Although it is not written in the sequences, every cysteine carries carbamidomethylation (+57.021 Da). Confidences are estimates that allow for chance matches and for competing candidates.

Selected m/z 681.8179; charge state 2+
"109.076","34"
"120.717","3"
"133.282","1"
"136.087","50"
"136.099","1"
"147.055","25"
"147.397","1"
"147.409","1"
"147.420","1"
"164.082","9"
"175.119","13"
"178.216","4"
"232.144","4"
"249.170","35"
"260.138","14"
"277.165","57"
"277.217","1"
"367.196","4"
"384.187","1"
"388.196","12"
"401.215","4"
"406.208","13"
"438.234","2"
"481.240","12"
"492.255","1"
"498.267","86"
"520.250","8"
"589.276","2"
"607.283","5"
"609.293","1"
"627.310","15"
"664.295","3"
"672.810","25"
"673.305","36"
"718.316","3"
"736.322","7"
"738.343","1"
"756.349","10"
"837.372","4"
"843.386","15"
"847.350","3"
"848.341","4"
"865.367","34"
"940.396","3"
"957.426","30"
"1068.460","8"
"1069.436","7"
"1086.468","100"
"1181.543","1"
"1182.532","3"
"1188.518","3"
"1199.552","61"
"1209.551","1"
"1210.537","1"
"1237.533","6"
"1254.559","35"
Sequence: (+26)-HLENSEEPPER
Confidence: moderate, 75%
Lower-ranked matches: other - very low, 25%
Precursor neutral mass: 1361.621 Da
Fragment assignments:
136.087: a1
164.082: b1
175.119: y1
249.170: a2
277.165: b2
384.187: y3-NH3
388.196: b3-H2O
401.215: y3
406.208: b3
481.240: y4-NH3
492.255: a4
498.267: y4
520.250: b4
589.276: b5-H2O
607.283: b5
609.293: y5-H2O
627.310: y5
672.810: prec-H2O(2+)
673.305: prec-NH3(2+)
718.316: b6-H2O
736.322: b6
738.343: y6-H2O
756.349: y6
837.372: a7
843.386: y7
847.350: b7-H2O
848.341: b7-NH3
865.367: b7
940.396: y8-NH3
957.426: y8
1068.460: y9-H2O
1069.436: y9-NH3
1086.468: y9
1181.543: y10-H2O
1182.532: y10-NH3
1188.518: b10
1199.552: y10

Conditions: Recorded for this sample: run type: standard; material: synthetic tryptic peptide pool. The mass spectrometer used was Orbitrap Fusion ETD, with HCD as the fragmentation method. The sample consists of synthetic peptides.